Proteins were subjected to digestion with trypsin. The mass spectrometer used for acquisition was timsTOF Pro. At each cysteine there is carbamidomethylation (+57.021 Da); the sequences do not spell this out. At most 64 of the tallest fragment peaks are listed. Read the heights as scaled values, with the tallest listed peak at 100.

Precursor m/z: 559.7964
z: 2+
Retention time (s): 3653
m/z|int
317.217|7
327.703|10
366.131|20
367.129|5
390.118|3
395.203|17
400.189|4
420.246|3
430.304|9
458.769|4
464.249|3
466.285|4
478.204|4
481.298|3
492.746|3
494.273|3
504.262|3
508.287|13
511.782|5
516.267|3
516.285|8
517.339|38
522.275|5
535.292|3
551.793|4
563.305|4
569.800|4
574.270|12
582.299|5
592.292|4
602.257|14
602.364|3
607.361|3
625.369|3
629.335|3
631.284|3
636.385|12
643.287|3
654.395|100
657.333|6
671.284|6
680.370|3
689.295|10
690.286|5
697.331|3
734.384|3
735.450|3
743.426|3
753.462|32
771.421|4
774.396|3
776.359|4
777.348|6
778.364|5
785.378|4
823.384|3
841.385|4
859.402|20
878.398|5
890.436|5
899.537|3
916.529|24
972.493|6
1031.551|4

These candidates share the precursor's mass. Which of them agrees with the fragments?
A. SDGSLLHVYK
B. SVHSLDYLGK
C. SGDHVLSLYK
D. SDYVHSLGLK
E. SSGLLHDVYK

D, that is, SDYVHSLGLK. The matched b and y ions number 5 for A, 4 for B, 3 for C, 15 for D and 3 for E.

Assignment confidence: 0.99
Peak annotations: 654.395 = y6 | 517.339 = y5 | 753.462 = y7 | 916.529 = y8 | 366.131 = b3 | 859.402 = b8 | 395.203 = internal HSLG | 602.257 = b5 | 636.385 = y6-H2O | 689.295 = b6 | 327.703 = y6^2 | 430.304 = y4 | 516.285 = y9^2 | 317.217 = y3 | 972.493 = b9 | 671.284 = b6-H2O | 458.769 = y8^2 | 841.385 = b8-H2O | 1031.551 = y9 | 735.450 = y7-H2O